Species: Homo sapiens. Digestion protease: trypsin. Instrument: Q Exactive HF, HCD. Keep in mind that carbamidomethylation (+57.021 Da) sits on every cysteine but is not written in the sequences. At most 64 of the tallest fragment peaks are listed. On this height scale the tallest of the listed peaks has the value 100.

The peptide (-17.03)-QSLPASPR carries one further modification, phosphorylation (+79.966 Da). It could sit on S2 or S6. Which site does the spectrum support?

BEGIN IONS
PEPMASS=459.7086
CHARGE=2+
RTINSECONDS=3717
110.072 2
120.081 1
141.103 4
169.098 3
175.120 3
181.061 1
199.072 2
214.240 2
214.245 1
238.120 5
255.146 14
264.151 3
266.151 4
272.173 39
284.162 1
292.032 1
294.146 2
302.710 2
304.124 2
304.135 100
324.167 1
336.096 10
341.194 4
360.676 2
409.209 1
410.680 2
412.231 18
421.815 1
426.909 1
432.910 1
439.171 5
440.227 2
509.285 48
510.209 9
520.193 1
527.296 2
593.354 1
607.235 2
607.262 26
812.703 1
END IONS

The residue carrying it is S6: (-17.03)-QSLPAS(+79.97)PR. Fits S6, not S2: y5(2+) at 304.135, y4 at 510.209 and y5 at 607.262.

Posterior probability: 0.99
Fragment assignments:
- 141.103: int. PA-CO
- 169.098: int. PA
- 175.120: y1
- 181.061: b2-H2O
- 199.072: b2
- 255.146: y2-NH3
- 272.173: y2
- 284.162: a3
- 294.146: b3-H2O
- 304.135: y5(2+)
- 336.096: int. PAS(+79.97)
- 341.194: y3-H3PO4
- 360.676: y6(2+)
- 409.209: b4
- 412.231: y4-H3PO4
- 439.171: y3
- 509.285: y5-H3PO4
- 510.209: y4
- 607.262: y5